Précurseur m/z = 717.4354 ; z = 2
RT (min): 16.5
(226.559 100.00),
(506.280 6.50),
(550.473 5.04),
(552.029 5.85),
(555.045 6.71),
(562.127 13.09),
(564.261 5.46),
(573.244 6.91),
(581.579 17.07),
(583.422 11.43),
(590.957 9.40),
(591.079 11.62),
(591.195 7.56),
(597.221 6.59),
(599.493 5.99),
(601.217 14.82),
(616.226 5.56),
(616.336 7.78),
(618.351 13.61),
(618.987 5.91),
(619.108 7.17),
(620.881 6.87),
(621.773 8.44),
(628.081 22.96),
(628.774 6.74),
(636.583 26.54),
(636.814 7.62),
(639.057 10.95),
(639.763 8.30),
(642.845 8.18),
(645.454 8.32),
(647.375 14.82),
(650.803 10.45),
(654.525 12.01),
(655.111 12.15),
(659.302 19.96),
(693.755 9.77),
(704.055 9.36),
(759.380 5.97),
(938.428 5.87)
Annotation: none
Suggested sequence: none found

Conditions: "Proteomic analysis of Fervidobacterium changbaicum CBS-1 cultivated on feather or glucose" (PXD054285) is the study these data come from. Sample species: Fervidobacterium changbaicum. Enzyme: trypsin. Spectra from Orbitrap Exploris 480.